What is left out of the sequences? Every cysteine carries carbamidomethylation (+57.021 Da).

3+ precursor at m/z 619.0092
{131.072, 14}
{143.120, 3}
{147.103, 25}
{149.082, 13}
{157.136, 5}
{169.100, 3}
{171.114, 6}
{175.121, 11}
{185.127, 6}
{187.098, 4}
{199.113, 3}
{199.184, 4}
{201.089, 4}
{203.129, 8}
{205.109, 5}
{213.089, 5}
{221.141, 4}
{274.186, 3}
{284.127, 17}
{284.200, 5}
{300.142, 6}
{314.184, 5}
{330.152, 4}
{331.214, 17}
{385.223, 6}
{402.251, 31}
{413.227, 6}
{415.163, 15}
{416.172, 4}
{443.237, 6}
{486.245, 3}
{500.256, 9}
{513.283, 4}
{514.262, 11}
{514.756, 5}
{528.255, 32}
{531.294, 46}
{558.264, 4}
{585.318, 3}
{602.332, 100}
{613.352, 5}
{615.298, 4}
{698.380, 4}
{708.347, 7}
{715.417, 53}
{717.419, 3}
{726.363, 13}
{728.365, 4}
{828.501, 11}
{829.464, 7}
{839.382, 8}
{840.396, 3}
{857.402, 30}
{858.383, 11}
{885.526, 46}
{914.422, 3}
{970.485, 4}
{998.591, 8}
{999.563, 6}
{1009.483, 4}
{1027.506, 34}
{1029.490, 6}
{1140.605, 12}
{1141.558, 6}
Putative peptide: DPAMLPTMIGLLAEAGVR
Certainty: confident
Molecular formula: C81H139N21O24S2
Bonds covered: 13 of 17
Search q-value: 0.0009
Taxon: Homo sapiens
Precursor neutral mass: 1854.006 Da
Order not shown by the fragments: D1-P2, M4-L5, P6-T7, G16-V17
Interpreted peaks: int. IG-28 at 143.12, int. PA at 169.10, int. IG at 171.11, y1 at 175.12, int. AE at 201.09, b2 at 213.09, b3 at 284.13, int. IGL at 284.20, int. PAM at 300.14, y3-17 at 314.18, int. PTM at 330.15, y3 at 331.21, y4-17 at 385.22, y4 at 402.25, int. PAML at 413.23, int. MLPT at 443.24, a5 at 500.26, y5-18 at 513.28, y5-17 at 514.26, b5 at 528.26, y5 at 531.29, y6 at 602.33, b7-18 at 708.35, y7 at 715.42, b7 at 726.36, y8 at 828.50, b8-18 at 839.38, b8 at 857.40, y9 at 885.53, b9 at 970.49, b10 at 1027.51, b11 at 1140.61

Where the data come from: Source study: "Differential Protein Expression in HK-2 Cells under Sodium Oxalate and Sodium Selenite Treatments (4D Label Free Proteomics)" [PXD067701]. Organism of origin: Homo sapiens. The sample: strain: HK-2; material: cells; treatment: sodium oxalate. Proteolysis was carried out with trypsin. Precursors were fragmented using HCD; instrument: Q Exactive.